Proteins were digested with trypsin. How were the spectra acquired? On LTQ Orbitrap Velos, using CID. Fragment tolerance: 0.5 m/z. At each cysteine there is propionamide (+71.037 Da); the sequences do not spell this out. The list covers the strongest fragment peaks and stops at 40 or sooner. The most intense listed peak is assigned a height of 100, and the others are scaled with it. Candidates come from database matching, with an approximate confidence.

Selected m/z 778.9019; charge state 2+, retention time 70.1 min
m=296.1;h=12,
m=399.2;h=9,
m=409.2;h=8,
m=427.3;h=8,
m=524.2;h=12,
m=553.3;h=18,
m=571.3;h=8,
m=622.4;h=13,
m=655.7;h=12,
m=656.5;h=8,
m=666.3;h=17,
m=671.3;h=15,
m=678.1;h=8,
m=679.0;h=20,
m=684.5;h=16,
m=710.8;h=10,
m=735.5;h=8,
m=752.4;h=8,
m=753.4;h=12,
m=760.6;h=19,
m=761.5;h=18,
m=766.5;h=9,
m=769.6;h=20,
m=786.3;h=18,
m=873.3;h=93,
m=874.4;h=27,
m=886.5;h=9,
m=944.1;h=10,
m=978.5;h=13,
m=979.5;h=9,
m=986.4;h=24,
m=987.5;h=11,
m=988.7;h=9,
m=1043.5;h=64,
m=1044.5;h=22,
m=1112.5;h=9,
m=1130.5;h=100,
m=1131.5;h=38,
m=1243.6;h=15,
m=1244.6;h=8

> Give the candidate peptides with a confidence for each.
LSLISGLSDFDYAR 99%

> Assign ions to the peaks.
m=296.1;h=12 [b3-H2O],
m=399.2;h=9 [a4],
m=409.2;h=8 [?],
m=427.3;h=8 [b4],
m=524.2;h=12 [y4],
m=553.3;h=18 [b6-H2O],
m=571.3;h=8 [b6],
m=622.4;h=13 [y11 2+],
m=655.7;h=12 [?],
m=656.5;h=8 [?],
m=666.3;h=17 [b7-H2O],
m=671.3;h=15 [y5],
m=678.1;h=8 [?],
m=679.0;h=20 [y12 2+],
m=684.5;h=16 [b7],
m=710.8;h=10 [?],
m=735.5;h=8 [?],
m=752.4;h=8 [?],
m=753.4;h=12 [b8-H2O],
m=760.6;h=19 [?],
m=761.5;h=18 [?],
m=766.5;h=9 [?],
m=769.6;h=20 [?],
m=786.3;h=18 [y6],
m=873.3;h=93 [y7],
m=874.4;h=27 [y7 13C],
m=886.5;h=9 [b9],
m=944.1;h=10 [?],
m=978.5;h=13 [?],
m=979.5;h=9 [?],
m=986.4;h=24 [y8],
m=987.5;h=11 [y8 13C],
m=988.7;h=9 [?],
m=1043.5;h=64 [y9],
m=1044.5;h=22 [y9 13C],
m=1112.5;h=9 [y10-H2O],
m=1130.5;h=100 [y10],
m=1131.5;h=38 [y10 13C],
m=1243.6;h=15 [y11],
m=1244.6;h=8 [y11 13C]

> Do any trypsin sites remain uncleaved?
No site was missed.

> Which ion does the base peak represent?
The peak at m/z 1130.5 is y10: the last 10 residues (SGLSDFDYAR), charge 1+.